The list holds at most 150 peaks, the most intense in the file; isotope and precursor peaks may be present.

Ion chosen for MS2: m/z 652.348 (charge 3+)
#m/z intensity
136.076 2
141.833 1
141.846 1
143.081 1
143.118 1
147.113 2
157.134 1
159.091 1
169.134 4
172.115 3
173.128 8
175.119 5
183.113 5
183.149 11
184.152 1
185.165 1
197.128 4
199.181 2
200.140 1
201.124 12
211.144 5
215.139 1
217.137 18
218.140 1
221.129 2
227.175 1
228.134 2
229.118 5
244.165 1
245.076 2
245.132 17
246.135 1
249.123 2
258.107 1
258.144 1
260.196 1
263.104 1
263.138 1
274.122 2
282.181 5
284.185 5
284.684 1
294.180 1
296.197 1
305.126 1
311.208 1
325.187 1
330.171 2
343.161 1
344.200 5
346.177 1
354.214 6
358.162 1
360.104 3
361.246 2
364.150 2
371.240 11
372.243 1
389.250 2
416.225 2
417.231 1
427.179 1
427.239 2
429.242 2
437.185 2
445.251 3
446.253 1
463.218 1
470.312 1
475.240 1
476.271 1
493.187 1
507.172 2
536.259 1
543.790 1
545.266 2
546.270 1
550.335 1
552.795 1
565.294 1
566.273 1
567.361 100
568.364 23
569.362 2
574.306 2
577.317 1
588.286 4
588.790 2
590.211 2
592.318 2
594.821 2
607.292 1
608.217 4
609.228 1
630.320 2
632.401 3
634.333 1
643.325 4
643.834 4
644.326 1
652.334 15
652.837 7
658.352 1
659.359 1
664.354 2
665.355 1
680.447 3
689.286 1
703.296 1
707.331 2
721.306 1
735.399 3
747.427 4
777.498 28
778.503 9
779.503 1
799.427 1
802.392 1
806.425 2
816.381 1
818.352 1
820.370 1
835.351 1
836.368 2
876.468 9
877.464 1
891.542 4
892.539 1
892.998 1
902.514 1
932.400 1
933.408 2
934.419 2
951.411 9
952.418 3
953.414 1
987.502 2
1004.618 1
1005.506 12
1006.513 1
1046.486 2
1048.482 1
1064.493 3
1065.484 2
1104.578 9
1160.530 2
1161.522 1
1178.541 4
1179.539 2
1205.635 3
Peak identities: 175.119 (y1), 371.240 (y3), 470.312 (y4), 567.361 (y5), 284.185 (y5++), 680.447 (y6), 777.498 (y7), 389.250 (y7++), 891.542 (y8), 1004.618 (y9), 806.425 (y14++), 245.132 (b2), 344.200 (b3), 445.251 (b4), 592.318 (b5), 951.411 (b8), 1064.493 (b9), 1178.541 (b10), 354.214 (y3-NH3), 550.335 (y5-NH3), 427.239 (b4-H2O), 574.306 (b5-H2O), 933.408 (b8-H2O), 1046.486 (b9-H2O), 1160.530 (b10-H2O), 217.137 (a2), 169.134 (internal-PV-CO), 173.128 (internal-VT-CO), 183.113 (internal-VT-H2O), 183.149 (internal-PL-CO), 197.128 (internal-PV), 200.140 (internal-LN-CO), 201.124 (internal-VT), 211.144 (internal-PL), 221.129 (internal-TF-CO), 228.134 (internal-LN), 229.118 (internal-DL), 245.076 (internal-DE), 249.123 (internal-TF), 263.104 (internal-FD), 294.180 (internal-PVP), 296.197 (internal-VPV), 325.187 (internal-LNP), 343.161 (internal-DLN), 358.162 (internal-EDL), 360.104 (internal-DED), 364.150 (internal-TFD), 463.218 (internal-VTFD), 507.172 (internal-FDED), 184.152 (internal-PL-CO isotope), 218.140 (a2 isotope), 246.135 (b2 isotope), 284.684 (y5++ isotope), 372.243 (y3 isotope), 446.253 (b4 isotope), 568.364 (y5 isotope), 569.362 (y5 2nd isotope), 778.503 (y7 isotope), 779.503 (y7 2nd isotope), 892.539 (y8 isotope), 952.418 (b8 isotope), 953.414 (b8 2nd isotope), 1179.539 (b10 isotope)
Proposed peptides:
#1 MLVTFDEDLNPLPVPVR - 0.99
Modifications: none | Formula: C89H143N21O26S | Intensity explained: 69% | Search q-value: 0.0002 | From protein: 26S proteasome non-ATPase regulatory subunit 2 (PSYICH_LOCUS4281, A0A9P0CR93) | Observed mass: 1954.022 Da | Order not shown by the fragments: M1-L2, D6-D8, P15-V16

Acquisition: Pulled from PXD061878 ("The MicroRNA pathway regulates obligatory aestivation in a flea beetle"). The sample derives from Psylliodes chrysocephalus. The sample: material: whole body, adult females (pool of 4). Peptides were generated by digestion with trypsin. Instrument: Q Exactive (fragmentation by HCD).